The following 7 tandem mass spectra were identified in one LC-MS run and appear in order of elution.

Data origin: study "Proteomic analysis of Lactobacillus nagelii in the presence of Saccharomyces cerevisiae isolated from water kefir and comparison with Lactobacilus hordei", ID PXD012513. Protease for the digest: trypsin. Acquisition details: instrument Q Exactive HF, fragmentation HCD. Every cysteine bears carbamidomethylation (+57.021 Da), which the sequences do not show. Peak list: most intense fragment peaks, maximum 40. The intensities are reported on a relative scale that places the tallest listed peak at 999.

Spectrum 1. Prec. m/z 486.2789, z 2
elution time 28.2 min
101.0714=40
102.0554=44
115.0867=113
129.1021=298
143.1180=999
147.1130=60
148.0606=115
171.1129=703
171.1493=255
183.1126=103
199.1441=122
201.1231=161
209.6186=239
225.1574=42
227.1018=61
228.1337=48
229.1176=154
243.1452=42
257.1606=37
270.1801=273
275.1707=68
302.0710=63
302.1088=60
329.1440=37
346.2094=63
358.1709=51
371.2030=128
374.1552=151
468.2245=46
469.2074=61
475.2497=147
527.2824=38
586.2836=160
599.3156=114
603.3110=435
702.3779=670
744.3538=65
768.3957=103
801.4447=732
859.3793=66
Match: AVVVQEAQK
Assignment confidence: 0.99
Chemical formula: C42H74N12O14
Backbone bonds with an ion: 7 of 8
Identified fragments: imm. Q at 101.07, imm. E at 102.06, y1-H2O at 129.10, a2 at 143.12, y1 at 147.11, b2 at 171.11, VV-CO internal at 171.15, VV internal at 199.14, VQ internal at 228.13, y2-H2O at 257.16, b3 at 270.18, y2 at 275.17, QEA internal at 329.14, y3 at 346.21, y4 at 475.25, y5-NH3 at 586.28, y5 at 603.31, y6 at 702.38, y7 at 801.44

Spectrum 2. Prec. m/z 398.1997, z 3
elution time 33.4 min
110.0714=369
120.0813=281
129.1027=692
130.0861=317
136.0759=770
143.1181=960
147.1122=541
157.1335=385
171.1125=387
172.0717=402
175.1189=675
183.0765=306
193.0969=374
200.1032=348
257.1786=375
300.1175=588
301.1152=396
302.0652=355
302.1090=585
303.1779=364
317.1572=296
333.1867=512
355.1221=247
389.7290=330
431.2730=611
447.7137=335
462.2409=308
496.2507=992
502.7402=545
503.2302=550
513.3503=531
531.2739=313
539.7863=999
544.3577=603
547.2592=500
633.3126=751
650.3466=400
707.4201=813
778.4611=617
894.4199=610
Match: VAQNFHYGTR
Assignment confidence: 0.99
Chemical formula: C53H77N17O15
Backbone bonds with an ion: 7 of 9
Protein: Anaerobic ribonucleoside-triphosphate reductase-activating protein (BSQ49_03240, A0A3Q8CY93)
Protein positions: 63-72
Identified fragments: imm. H at 110.07, imm. F at 120.08, imm. Y at 136.08, a2 at 143.12, b2 at 171.11, y1 at 175.12, AQ internal at 200.10, y5^2 at 317.16, y3 at 333.19, y7^2 at 447.71, y4 at 496.25, y8-H2O^2 at 502.74, y8-NH3^2 at 503.23, y9^2 at 547.26, y5 at 633.31, y7 at 894.42

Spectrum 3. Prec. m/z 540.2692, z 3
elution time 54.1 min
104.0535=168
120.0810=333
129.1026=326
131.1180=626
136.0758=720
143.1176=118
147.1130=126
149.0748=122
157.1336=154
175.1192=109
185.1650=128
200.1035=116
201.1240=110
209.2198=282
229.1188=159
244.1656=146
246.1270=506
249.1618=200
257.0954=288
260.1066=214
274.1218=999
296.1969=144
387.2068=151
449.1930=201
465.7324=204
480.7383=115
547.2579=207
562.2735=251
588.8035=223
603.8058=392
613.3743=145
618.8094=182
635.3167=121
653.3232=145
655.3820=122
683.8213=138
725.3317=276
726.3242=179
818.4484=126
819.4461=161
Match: KPNPESLQYLCNR
Assignment confidence: 0.90
Chemical formula: C69H111N21O22S
Backbone bonds with an ion: 5 of 12
Protein: Phosphoglycolate phosphatase (BSQ49_06590, A0A3Q8C9P2)
Protein positions: 138-150
Identified fragments: imm. Y at 136.08, y1 at 175.12, y3 at 449.19, y4 at 562.27, b6-H2O at 635.32, b6 at 653.32, y5 at 725.33

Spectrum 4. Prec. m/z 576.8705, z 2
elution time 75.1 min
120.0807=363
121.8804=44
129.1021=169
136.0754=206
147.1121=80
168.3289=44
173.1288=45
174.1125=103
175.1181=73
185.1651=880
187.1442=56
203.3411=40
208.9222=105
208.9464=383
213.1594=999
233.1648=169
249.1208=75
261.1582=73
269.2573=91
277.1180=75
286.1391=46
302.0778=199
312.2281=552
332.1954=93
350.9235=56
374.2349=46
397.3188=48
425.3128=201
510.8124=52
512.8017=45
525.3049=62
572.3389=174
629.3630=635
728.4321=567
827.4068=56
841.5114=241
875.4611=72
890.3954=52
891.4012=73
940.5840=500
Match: VIVIVGPTAVGK
Assignment confidence: 0.99
Chemical formula: C54H97N13O14
Backbone bonds with an ion: 7 of 11
Protein: tRNA dimethylallyltransferase (miaA, A0A3S6QV44)
Protein positions: 5-16
Identified fragments: y1-H2O at 129.10, y1 at 147.11, a2 at 185.17, b2 at 213.16, b3 at 312.23, y4 at 374.23, a4 at 397.32, b4 at 425.31, y6 at 572.34, y7 at 629.36, y8 at 728.43, y9 at 841.51, y10 at 940.58

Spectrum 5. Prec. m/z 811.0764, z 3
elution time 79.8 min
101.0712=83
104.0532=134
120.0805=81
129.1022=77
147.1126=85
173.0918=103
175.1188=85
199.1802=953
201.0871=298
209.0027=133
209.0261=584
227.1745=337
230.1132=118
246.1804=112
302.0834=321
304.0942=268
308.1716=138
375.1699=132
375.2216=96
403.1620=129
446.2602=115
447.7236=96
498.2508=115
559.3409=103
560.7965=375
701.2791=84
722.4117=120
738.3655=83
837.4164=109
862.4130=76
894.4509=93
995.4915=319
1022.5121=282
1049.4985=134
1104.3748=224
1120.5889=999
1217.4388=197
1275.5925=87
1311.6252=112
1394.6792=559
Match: AVHPSVM(+15.99)VGTSTQPGTFTEEIVK
Assignment confidence: 0.90
Chemical formula: C106H171N27O36S
Backbone bonds with an ion: 8 of 22
Protein: Malolactic enzyme (BSQ49_00010, A0A3S6QLT8)
Protein positions: 366-388
Identified fragments: imm. Q at 101.07, imm. M at 104.05, imm. F at 120.08, y1-H2O at 129.10, y1 at 147.11, y2 at 246.18, b3 at 308.17, b9^2 at 447.72, b10^2 at 498.25, y10^2 at 560.80, b7 at 738.37, b8 at 837.42, b9 at 894.45, b10 at 995.49, y10 at 1120.59, b13 at 1311.63
Looks chimeric with: IIGSEVDNAYLAEVK [z=2] - b2 at 227.17, y3 at 375.22, y4 at 446.26, y5 at 559.34, y9 at 1022.51, y13 at 1394.68

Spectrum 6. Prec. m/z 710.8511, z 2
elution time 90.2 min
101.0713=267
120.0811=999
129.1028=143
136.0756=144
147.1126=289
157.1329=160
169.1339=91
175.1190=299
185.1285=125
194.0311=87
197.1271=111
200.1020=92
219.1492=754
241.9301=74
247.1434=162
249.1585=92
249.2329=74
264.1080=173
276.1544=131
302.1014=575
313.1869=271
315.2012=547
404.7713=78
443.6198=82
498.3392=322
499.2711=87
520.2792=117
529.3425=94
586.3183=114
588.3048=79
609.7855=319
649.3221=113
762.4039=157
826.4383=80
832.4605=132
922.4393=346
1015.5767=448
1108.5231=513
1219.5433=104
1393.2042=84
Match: LAQWCIEMIEK
Assignment confidence: 0.99
Chemical formula: C63H101N15O18S2
Backbone bonds with an ion: 8 of 10
Protein: Mini-ribonuclease 3 (mrnC, A0A3S6QSG9)
Protein positions: 121-131
Identified fragments: imm. Q at 101.07, y1-H2O at 129.10, y1 at 147.11, a2 at 157.13, b2 at 185.13, y2 at 276.15, b3 at 313.19, b4 at 499.27, y4 at 520.28, y9-H2O^2 at 609.79, y5 at 649.32, y6 at 762.40, y7 at 922.44, y8 at 1108.52, y9-NH3 at 1219.54

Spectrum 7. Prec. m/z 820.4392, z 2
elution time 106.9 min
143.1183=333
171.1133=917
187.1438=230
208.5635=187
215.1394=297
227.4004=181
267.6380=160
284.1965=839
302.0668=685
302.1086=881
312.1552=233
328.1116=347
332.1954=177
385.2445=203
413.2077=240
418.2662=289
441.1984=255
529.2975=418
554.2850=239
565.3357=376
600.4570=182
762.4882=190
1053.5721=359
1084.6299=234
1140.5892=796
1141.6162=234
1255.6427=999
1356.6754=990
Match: GILTDSGGFQVFSLAK
Assignment confidence: 0.90
Chemical formula: C75H118N18O23
Backbone bonds with an ion: 7 of 15
Identified fragments: a2 at 143.12, b2 at 171.11, LT-CO internal at 187.14, LT internal at 215.14, b3 at 284.20, b4 at 385.24, y4 at 418.27, y5 at 565.34, y10 at 1053.57, y11 at 1140.59, y12 at 1255.64, y13 at 1356.68